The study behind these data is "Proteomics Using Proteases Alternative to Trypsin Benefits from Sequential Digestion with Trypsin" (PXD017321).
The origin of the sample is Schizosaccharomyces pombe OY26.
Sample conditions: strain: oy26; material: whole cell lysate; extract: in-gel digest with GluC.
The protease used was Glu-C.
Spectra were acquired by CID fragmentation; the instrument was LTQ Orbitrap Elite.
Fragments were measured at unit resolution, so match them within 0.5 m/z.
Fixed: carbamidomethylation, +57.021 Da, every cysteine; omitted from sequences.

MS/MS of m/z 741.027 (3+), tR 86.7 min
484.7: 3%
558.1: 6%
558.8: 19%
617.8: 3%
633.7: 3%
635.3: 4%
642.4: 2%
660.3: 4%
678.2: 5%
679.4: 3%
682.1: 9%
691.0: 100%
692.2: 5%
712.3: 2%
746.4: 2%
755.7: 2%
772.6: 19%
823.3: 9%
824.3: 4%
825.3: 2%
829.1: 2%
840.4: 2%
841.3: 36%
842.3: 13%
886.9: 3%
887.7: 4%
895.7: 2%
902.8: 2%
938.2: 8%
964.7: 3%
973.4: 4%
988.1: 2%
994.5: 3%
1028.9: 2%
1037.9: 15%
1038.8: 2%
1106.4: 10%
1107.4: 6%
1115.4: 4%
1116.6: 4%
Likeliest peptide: SFQSDIYPPAPSGKPSLTAEE
Conf.: 99%
Monoisotopic mass: 2220.0586 Da
Cleavages seen: 6 of 20
Protein match: Coronin-like protein crn1 (crn1, O13923)
Protein positions: 358-378
Protein's organism: Schizosaccharomyces pombe
Observed mass: 2220.059 Da
Peak identities: 558.1 y11^2+; 642.4 y13^2+; 660.3 b6-H2O; 678.2 b6; 679.4 b6 isotope; 682.1 y14-H2O^2+; 691.0 y14^2+; 746.4 y7; 772.6 y15^2+; 823.3 b7-H2O; 841.3 b7; 842.3 b7 isotope; 938.2 b8; 1037.9 b20^2+; 1106.4 b10; 1107.4 b10 isotope; 1115.4 y11; 1116.6 y11 isotope